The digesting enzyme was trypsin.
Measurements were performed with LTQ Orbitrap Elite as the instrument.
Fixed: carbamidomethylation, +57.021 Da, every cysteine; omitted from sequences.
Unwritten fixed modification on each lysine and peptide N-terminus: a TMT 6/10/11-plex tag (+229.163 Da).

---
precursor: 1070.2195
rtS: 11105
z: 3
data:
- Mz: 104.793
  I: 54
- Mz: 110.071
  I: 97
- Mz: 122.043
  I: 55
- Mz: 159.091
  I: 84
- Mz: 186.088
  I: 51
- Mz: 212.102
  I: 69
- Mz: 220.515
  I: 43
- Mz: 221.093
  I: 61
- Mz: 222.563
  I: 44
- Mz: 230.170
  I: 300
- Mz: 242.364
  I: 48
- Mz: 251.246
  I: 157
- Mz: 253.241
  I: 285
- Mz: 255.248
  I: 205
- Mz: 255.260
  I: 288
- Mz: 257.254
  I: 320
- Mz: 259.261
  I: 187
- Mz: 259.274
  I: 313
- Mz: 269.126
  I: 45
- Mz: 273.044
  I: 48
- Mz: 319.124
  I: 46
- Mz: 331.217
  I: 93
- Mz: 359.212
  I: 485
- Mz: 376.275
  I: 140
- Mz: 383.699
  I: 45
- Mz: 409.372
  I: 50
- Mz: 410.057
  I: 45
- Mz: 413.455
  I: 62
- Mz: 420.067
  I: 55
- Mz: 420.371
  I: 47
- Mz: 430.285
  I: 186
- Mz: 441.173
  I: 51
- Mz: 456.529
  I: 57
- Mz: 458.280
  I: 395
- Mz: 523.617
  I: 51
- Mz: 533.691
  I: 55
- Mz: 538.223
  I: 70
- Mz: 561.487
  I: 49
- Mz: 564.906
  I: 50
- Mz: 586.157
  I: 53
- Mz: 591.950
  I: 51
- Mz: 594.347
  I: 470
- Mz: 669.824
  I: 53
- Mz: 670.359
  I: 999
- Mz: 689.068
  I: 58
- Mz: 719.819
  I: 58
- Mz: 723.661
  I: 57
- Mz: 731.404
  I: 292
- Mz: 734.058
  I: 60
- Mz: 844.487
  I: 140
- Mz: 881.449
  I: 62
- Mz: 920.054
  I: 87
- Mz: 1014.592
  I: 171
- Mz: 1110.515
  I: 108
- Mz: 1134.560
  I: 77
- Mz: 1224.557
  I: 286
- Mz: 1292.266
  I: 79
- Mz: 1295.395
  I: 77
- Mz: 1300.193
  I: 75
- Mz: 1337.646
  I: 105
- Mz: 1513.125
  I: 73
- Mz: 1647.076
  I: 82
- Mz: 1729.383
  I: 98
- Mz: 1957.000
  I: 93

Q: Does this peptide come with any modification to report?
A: No reportable modification.

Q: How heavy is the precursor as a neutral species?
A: Take the m/z, subtract 1.00728, multiply what remains by 3, and you get 3207.637 Da.

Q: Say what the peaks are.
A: [(376.275, "y1"), (594.347, "y3"), (731.404, "y4"), (844.487, "y5"), (1014.592, "y7"), (359.212, "b1"), (458.280, "b2"), (670.359, "b4"), (881.449, "b6"), (1110.515, "b8"), (1224.557, "b9"), (1337.646, "b10"), (331.217, "a1"), (430.285, "a2"), (212.102, "internal-PN"), (441.173, "internal-DPNN"), (538.223, "internal-PDPNN"), (110.071, "immonium H"), (159.091, "immonium W"), (230.170, "cleaved tag")]

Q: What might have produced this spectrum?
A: {"EVPDPNNDNLVLENTWDGLLHSMK": "99%"}

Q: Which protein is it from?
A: N-acetylated-alpha-linked acidic dipeptidase (MGAL_10B020264, A0A8B6HCI6), residues 438 to 461.

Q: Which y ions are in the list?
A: y1, y3, y4, y5 and y7.

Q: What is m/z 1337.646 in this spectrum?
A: Ion: b10. m/z: 1337.646. Corresponds to the first 10 residues (EVPDPNNDNL), charge 1+.